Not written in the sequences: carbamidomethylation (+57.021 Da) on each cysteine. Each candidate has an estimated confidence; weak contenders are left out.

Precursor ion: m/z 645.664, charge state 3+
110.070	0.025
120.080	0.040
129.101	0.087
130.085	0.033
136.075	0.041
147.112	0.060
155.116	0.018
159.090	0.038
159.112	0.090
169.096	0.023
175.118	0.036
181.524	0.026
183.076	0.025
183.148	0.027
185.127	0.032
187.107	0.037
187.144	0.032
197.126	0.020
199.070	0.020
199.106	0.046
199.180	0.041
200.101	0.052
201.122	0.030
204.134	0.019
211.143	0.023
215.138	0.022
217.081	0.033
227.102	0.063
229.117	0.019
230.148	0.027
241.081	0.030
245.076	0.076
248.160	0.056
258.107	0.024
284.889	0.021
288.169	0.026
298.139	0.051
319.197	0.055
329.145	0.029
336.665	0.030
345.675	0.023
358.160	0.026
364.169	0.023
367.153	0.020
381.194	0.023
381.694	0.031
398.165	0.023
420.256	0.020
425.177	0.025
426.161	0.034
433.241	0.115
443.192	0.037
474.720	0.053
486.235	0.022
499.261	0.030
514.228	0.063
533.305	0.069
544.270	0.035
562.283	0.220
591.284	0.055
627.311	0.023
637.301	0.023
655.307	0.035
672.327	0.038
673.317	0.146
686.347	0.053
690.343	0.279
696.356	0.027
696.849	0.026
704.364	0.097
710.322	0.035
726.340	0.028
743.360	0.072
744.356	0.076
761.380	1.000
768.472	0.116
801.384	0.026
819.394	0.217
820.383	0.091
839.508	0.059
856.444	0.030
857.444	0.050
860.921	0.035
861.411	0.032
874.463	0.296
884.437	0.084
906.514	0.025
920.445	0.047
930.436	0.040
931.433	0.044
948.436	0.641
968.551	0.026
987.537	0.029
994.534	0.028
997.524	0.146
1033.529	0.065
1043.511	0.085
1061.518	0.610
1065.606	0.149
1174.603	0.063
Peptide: KLDM[+15.9949]SLDELIAQENATK
Confidence: 99%
Monoisotopic mass: 1933.9667 Da | Intensity explained: 71% | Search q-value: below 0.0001 | Species: Toxoplasma gondii | Precursor neutral mass: 1933.970 Da
Interpreted peaks:
| m/z | ion |
|---|---|
| 129.101 | y1-H2O |
| 130.085 | y1-NH3 |
| 147.112 | y1 |
| 185.127 | IA internal |
| 200.101 | AQ internal |
| 201.122 | SL internal |
| 217.081 | DE-CO internal |
| 229.117 | LD internal |
| 230.148 | y2-H2O |
| 245.076 | DE internal |
| 248.160 | y2 |
| 258.107 | QE internal |
| 319.197 | y3 |
| 329.145 | AQE internal |
| 345.675 | y6^2 |
| 358.160 | LDE internal |
| 381.194 | y7^2 |
| 433.241 | y4 |
| 443.192 | AQEN internal |
| 474.720 | b8^2 |
| 486.235 | b4-H2O |
| 544.270 | y5-H2O |
| 562.283 | y5 |
| 591.284 | b5 |
| 672.327 | y6-H2O |
| 673.317 | y6-NH3 |
| 686.347 | b6-H2O |
| 690.343 | y6 |
| 704.364 | b6 |
| 744.356 | y7-NH3 |
| 761.380 | y7 |
| 801.384 | b7-H2O |
| 819.394 | b7 |
| 857.444 | y8-NH3 |
| 874.463 | y8 |
| 884.437 | b8-CH4SO |
| 920.445 | a8 |
| 948.436 | b8 |
| 997.524 | b9-CH4SO |
| 1033.529 | a9 |
| 1043.511 | b9-H2O |
| 1061.518 | b9 |
| 1174.603 | b10 |

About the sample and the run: Species: Toxoplasma gondii ME49. The protease used was trypsin. The instrument was Orbitrap Eclipse.